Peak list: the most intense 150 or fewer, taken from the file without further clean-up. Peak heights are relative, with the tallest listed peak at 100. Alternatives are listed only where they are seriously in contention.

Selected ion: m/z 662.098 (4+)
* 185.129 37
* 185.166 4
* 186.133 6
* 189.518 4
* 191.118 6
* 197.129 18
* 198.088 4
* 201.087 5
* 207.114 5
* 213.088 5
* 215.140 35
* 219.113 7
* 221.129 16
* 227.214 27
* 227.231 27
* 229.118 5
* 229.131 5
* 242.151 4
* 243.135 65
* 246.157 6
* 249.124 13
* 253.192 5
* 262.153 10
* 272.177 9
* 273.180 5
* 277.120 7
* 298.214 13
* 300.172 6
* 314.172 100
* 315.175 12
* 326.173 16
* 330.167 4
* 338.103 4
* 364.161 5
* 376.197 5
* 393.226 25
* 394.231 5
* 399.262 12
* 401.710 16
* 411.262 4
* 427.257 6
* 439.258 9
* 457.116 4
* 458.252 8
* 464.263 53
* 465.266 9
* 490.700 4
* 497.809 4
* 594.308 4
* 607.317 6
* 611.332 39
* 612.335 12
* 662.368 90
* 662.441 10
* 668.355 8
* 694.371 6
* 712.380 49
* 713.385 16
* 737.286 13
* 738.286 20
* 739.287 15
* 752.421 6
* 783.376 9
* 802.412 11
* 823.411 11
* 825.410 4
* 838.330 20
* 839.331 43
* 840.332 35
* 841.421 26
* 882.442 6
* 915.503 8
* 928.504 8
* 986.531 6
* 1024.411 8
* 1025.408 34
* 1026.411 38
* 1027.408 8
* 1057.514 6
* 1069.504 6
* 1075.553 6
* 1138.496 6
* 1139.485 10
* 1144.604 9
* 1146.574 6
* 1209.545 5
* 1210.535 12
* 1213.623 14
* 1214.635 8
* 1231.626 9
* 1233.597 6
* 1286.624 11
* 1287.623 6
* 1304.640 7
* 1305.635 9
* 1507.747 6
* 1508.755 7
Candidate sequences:
#1 IEALPVELPEHIASASFETFAFAR [high]
Modified residues: none; Elemental formula: C123H185N29O36; Intensity explained: 51%; Cleavages seen: 12 of 23; Species: Danio rerio; Precursor neutral mass: 2644.363 Da
Interpreted peaks:
185.129 → AL internal
186.133 → AL internal isotope
191.118 → FA-CO internal
197.129 → PV internal
201.087 → EA internal
215.140 → a2
219.113 → FA internal
221.129 → TF-CO internal
229.118 → VE internal
229.131 → y2-NH3
243.135 → b2
246.157 → y2
249.124 → TF internal
277.120 → FE internal
314.172 → b3
315.175 → b3 isotope
326.173 → PVE internal
364.161 → PEH internal
376.197 → y3-NH3
393.226 → y3
394.231 → y3 isotope
399.262 → a4
427.257 → b4
439.258 → LPVE internal
464.263 → y4
465.266 → y4 isotope
594.308 → y5-NH3
611.332 → y5
612.335 → y5 isotope
694.371 → y6-H2O
712.380 → y6
713.385 → y6 isotope
752.421 → b7
823.411 → y7-H2O
841.421 → y7
1057.514 → y9-H2O
1233.597 → y11
1286.624 → y12-H2O
1287.623 → y12-H2O isotope
1304.640 → y12
1305.635 → y12 isotope

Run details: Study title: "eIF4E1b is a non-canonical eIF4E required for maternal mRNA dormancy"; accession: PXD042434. The sample was prepared from Danio rerio. The digestion used trypsin. Fragmentation type: HCD.